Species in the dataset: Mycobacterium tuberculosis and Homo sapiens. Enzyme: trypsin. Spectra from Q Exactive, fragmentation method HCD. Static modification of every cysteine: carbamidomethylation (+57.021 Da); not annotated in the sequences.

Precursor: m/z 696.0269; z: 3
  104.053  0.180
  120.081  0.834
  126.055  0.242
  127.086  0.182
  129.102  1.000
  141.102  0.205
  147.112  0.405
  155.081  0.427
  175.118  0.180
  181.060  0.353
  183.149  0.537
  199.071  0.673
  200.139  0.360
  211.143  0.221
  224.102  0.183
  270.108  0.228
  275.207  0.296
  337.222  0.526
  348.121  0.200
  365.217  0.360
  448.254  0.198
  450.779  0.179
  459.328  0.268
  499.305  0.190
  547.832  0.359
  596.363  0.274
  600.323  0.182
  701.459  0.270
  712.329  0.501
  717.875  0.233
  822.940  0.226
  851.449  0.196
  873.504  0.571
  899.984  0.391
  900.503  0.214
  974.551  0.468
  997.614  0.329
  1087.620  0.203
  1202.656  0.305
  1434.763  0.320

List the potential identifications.
ESAPGPITMDLTGDLEALKK (confidence 0.99)

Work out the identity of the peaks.
147.112 y1
275.207 y2
459.328 y4
701.459 y6
873.504 y8
974.551 y9
1087.620 y10
1202.656 y11
1434.763 y13
717.875 y13++
822.940 y15++
851.449 y16++
899.984 y17++
600.323 y17+++
129.102 y1-H2O
199.071 b2-H2O
270.108 b3-H2O
348.121 internal TMD
365.217 internal PGPI
104.053 immonium M